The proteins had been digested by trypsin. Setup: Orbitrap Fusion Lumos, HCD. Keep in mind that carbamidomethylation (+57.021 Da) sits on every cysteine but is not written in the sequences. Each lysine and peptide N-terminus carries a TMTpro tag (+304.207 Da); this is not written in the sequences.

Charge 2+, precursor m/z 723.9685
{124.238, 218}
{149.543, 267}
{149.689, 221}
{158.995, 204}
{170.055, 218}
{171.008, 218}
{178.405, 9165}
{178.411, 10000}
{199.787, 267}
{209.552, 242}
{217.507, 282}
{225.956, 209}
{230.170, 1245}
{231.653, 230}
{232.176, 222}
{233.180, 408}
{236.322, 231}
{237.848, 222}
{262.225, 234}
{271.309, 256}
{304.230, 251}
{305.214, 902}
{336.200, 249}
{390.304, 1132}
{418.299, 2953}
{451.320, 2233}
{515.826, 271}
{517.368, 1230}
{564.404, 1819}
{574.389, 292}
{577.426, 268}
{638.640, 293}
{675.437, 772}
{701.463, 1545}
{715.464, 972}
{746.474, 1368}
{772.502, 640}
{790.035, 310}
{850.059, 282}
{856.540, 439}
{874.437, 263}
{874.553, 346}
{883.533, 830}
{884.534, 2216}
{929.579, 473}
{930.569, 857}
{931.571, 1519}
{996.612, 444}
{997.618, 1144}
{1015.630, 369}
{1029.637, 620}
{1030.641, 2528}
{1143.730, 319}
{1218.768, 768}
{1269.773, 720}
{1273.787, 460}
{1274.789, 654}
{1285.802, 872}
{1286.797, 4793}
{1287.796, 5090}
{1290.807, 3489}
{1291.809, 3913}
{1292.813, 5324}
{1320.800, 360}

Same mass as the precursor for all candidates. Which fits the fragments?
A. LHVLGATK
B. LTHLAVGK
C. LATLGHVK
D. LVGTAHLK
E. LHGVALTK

The answer is D.

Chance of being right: 0.99
Explained peaks: {"cleaved tag": 305.214, "a1": 390.304, "b1": 418.299, "y1": 451.320, "b2": 517.368, "y2": 564.404, "b3": 574.389, "b4": 675.437, "y3": 701.463, "b5": 746.474, "y4": 772.502, "b6": 883.533, "y6": 930.569, "b7": 996.612, "y7": 1029.637}